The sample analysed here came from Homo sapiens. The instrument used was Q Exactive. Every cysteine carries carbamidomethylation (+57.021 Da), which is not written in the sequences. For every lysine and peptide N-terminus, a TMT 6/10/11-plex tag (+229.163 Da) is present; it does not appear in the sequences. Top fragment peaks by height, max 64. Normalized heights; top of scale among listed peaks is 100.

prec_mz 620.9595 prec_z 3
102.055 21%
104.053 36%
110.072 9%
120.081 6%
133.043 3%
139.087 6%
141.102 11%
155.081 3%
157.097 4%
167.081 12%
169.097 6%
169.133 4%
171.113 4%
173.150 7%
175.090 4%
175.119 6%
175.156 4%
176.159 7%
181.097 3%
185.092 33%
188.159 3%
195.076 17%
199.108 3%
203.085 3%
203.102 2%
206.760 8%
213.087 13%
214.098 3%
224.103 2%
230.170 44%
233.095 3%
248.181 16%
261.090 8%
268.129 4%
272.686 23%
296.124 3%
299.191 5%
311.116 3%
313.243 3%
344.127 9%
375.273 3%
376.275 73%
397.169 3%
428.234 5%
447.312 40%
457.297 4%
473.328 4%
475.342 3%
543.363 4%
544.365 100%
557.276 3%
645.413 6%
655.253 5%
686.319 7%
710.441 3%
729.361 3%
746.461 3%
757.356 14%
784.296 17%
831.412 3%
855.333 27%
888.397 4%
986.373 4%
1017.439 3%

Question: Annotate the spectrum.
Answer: 544.37 is y3, 376.28 is y1, 230.17 is tag ion, 447.31 is y2, 104.05 is imm. M, 185.09 is internal-TT-H2O, 855.33 is b5, 272.69 is y3^2, 102.06 is imm. E, 784.30 is b4, 757.36 is b5-H3PO4, 141.10 is internal-PA-CO, 261.09 is internal-ME, 686.32 is b4-H3PO4, 169.10 is internal-PA, 645.41 is y4, 655.25 is b3, 428.23 is b2-H3PO4, 888.40 is b6-H3PO4, 175.09 is internal-AM-CO, 986.37 is b6, 171.11 is internal-TP-CO, 397.17 is b1, 557.28 is b3-H3PO4, 203.09 is internal-AM, 199.11 is internal-TP, 746.46 is y5, 181.10 is internal-TP-H2O, 1017.44 is b7-H3PO4, 233.10 is internal-ME-CO, 203.10 is internal-TT

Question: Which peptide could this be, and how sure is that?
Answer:
1. S[Phospho]EEEAMETTPAK	firm

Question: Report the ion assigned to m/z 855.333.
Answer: What appears at m/z 855.333 is b5, namely the first 5 residues (SEEEA), charge 1+.

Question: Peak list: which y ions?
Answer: y1, y2, y3, y4 and y5.

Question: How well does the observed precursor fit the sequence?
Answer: Referenced to the computed m/z of 620.9616, the error is -3.4 ppm.

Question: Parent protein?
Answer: Nucleolin (NCL, P19338), residues 206 to 217.